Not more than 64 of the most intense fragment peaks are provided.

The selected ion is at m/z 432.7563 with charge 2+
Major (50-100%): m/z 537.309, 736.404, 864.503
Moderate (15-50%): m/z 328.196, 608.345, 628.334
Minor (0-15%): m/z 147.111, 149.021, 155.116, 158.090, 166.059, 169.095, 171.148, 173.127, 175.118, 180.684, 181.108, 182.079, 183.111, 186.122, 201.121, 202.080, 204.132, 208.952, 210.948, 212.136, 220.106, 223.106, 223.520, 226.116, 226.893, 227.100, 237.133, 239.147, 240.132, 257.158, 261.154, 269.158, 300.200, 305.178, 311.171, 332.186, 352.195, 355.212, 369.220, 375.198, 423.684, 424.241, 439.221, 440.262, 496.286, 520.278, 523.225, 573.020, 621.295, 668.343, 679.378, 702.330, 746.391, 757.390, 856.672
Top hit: KGAAPAPPR (99%)
Molecular formula: C38H65N13O10; Bonds covered: 7 of 8; Protein match: Treacle protein (TCOF1, Q13428); Taxon: Homo sapiens; Neutral mass: 863.498 Da; Order taken from the database: none
Peak labels: 175.118 (y1), 369.220 (y3), 440.262 (y4), 537.309 (y5), 269.158 (y5++), 608.345 (y6), 679.378 (y7), 736.404 (y8), 186.122 (b2), 257.158 (b3), 328.196 (b4), 496.286 (b6), 158.090 (y1-NH3), 352.195 (y3-NH3), 520.278 (y5-NH3), 169.095 (b2-NH3), 239.147 (b3-H2O), 240.132 (b3-NH3), 311.171 (b4-NH3), 300.200 (a4), 424.241 (precursor-NH3++), 864.503 (precursor)

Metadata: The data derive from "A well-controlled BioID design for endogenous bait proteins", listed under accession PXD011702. The sample analysed here came from Homo sapiens. HCT116 cells, doxorubicin 1 µM and biotin 50 µM for 24 h, RIPA lysis, streptavidin bead enrichment of biotinylated proteins, on-bead trypsin digestion, label-free LC-MS/MS on Q Exactive (HCD). Experimental condition: strain: HCT116; material: cells; treatment: doxorubicin and biotin; dose: doxorubicin 1 µM; biotin 50 µM; time: 24 h; medium: McCoy's 5A with dialyzed FBS; extract: streptavidin enrichment of biotinylated proteins. Cleavage enzyme: trypsin. The peptides were measured on Q Exactive. Charge deconvolution was applied to those fragments whose charge was readable.